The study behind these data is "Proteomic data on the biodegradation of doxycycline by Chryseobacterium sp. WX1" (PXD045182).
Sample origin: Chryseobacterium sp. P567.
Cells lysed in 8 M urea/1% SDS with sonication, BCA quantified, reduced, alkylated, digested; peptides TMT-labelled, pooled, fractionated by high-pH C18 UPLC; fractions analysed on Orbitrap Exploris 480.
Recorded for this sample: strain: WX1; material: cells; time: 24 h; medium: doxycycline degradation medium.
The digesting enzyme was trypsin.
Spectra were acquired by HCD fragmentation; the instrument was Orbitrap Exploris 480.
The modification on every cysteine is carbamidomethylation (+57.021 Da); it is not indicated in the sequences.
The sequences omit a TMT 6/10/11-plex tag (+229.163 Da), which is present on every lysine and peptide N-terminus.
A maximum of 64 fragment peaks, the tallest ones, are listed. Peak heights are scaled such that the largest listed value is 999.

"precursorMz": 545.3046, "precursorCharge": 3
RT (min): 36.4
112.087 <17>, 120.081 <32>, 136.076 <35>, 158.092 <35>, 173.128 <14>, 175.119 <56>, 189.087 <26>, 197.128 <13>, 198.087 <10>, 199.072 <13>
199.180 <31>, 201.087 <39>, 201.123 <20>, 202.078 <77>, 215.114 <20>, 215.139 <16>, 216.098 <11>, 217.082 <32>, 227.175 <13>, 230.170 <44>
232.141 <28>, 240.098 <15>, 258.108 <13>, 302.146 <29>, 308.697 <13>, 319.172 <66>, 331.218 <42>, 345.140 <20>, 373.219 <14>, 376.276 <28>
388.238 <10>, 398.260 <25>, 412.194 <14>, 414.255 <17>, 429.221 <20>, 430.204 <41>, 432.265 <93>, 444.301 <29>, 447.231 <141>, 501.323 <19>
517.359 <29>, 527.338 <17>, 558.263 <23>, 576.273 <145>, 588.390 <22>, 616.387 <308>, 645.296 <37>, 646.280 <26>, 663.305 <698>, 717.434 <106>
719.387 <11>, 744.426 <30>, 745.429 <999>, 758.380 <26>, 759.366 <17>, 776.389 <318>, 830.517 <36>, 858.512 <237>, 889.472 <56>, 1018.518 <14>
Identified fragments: 175.119 = y1 +R; 232.141 = y2 +G; 319.172 = y3 +S; 447.231 = y4 +Q; 576.273 = y5 +E; 663.305 = y6 +S; 776.389 = y7 +I; 889.472 = y8 +I; 1018.518 = y9 +E; 331.218 = b1 +T; 432.265 = b2 +T; 616.387 = b4 +LA; 745.429 = b5 +E; 858.512 = b6 +I; 158.092 = y1-NH3; 215.114 = y2-NH3; 302.146 = y3-NH3; 429.221 = y4-H2O; 430.204 = y4-NH3; 558.263 = y5-H2O; 645.296 = y6-H2O; 646.280 = y6-NH3; 758.380 = y7-H2O; 759.366 = y7-NH3; 414.255 = b2-H2O; 527.338 = b3-H2O; 517.359 = a3; 588.390 = a4; 717.434 = a5; 830.517 = a6; 173.128 = internal-IS-CO; 189.087 = internal-SE-CO; 197.128 = internal-TL-H2O; 198.087 = internal-QS-H2O; 199.072 = internal-SE-H2O; 199.180 = internal-II-CO; 201.087 = internal-AE; 201.123 = internal-IS; 215.139 = internal-TL; 216.098 = internal-QS; 217.082 = internal-SE; 227.175 = internal-II; 240.098 = internal-EQ-H2O; 258.108 = internal-EQ; 345.140 = internal-SEQ; 112.087 = imm R-NH3; 230.170 = cleaved tag
Possible sequences:
- TTLAEIISEQSGR, almost certain
Calculated mass: 1632.8886 Da
Mass error: +2.1 ppm
Bond coverage: 11 of 12
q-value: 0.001
Observed mass: 1632.892 Da
Order taken from the database: L3-A4